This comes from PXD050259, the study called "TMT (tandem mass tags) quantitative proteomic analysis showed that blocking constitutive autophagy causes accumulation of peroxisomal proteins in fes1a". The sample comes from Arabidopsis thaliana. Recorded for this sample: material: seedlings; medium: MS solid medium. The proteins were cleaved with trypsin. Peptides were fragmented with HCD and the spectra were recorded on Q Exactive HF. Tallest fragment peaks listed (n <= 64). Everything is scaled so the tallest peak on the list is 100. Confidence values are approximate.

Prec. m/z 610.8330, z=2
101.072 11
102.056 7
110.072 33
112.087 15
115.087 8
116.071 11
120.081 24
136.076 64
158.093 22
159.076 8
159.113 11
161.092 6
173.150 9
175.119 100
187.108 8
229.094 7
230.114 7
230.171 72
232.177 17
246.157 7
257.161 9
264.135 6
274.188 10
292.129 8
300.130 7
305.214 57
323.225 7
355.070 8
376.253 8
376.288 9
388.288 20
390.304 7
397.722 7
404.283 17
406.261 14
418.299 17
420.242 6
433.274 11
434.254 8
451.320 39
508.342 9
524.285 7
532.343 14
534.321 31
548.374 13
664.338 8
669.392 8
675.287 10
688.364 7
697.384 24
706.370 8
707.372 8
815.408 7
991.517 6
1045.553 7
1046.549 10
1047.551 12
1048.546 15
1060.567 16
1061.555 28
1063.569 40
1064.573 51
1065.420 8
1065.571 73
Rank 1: [TMTpro]-TQYYSVR [secure, 98%]
PTMs: a TMTpro tag on the N-terminus
Theoretical neutral mass: 1219.6522 Da
Precursor error: -0.6 ppm
Intensity explained: 36%
Precursor neutral mass: 1219.651 Da
Matched peaks:
ion	m/z
immonium Q	101.072
immonium R-17	112.087
immonium Y	136.076
y1-17	158.093
y1	175.119
y2-17	257.161
y2	274.188
cleaved tag	305.214
b1	406.261
y4	524.285
b2	534.321
a3	669.392
b3	697.384
y6	815.408
b6	1046.549
b6+i	1047.551
b6+2i	1048.546